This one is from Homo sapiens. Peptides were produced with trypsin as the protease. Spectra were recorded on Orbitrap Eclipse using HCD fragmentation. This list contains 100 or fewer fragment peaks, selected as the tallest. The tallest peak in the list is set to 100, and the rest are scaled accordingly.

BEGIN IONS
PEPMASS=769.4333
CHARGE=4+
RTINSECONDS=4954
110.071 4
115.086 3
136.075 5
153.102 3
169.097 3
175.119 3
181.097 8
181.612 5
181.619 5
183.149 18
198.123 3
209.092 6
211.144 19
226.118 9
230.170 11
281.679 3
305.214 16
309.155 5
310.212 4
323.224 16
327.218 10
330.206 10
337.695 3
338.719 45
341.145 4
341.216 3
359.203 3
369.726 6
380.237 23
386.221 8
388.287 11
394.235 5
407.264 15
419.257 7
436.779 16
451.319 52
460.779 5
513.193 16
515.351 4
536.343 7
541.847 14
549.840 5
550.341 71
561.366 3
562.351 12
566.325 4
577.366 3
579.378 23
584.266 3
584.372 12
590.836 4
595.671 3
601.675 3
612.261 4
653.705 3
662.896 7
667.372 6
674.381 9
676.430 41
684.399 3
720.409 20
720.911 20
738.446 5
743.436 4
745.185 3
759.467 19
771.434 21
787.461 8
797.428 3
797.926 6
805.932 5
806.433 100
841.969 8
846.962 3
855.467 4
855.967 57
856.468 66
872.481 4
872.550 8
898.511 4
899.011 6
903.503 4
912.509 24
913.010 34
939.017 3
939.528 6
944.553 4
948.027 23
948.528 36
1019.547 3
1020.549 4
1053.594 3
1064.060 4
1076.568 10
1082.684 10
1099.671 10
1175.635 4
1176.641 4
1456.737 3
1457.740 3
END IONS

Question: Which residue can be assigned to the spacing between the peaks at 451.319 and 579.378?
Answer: Difference 128.059, in line with glutamine (Q) (residue mass 128.059).

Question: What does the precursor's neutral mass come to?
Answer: First m/z − 1.00728, then × 4: 3073.704 Da.

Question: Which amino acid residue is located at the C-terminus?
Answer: K = lysine.

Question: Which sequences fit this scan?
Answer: [+304.2071]-NFTK[+304.2071]PQDGDVIAPLIT[+79.9663]PQK[+304.2071] 0.99

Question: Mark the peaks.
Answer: 806.433 -> b9++, 550.341 -> b4++, 856.468 -> b10++ isotope, 855.967 -> b10++, 451.319 -> y1+, 338.719 -> y3++, 676.430 -> y3+, 948.528 -> b12++ isotope, 913.010 -> b11++ isotope, 912.509 -> b11++, 948.027 -> b12++, 579.378 -> y2+, 380.237 -> y4-H3PO4++, 720.911 -> b7++ isotope, 720.409 -> b7++, 759.467 -> y4-H3PO4+, 211.144 -> int(PL), 183.149 -> int(PL-CO), 513.193 -> int(PQDGD), 436.779 -> y5-H3PO4++, 305.214 -> cleaved tag, 541.847 -> y7-H3PO4++, 562.351 -> y2-NH3+, 1082.684 -> y7-H3PO4+, 330.206 -> y3-NH3++, 1099.671 -> b4+, 674.381 -> y9-NH3++, 226.118 -> int(PQ), 872.550 -> y5-H3PO4+, 419.257 -> b1+, 662.896 -> b6++, 797.926 -> b9-NH3++, 667.372 -> b3+, 566.325 -> b2+, 590.836 -> y7++, 341.145 -> int(PQD), 612.261 -> int(PQDGDV), 903.503 -> b11-H2O++, 169.097 -> int(AP), 198.123 -> int(PQ-CO), 281.679 -> y2-NH3++, 561.366 -> y2-H2O+, 846.962 -> b10-H2O++, 939.017 -> b12-H2O++, 577.366 -> y8-H3PO4++, 797.428 -> b9-H2O++

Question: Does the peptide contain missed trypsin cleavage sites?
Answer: None were missed.

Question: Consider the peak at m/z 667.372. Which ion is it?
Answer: The peak at m/z 667.372 is the ion b3+, which here means the first 3 residues (NFT), charge 1+.

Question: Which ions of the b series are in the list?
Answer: b1, b2, b3, b4, b6, b7, b9, b10, b11 and b12.

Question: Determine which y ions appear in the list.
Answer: y1, y2, y3 and y7.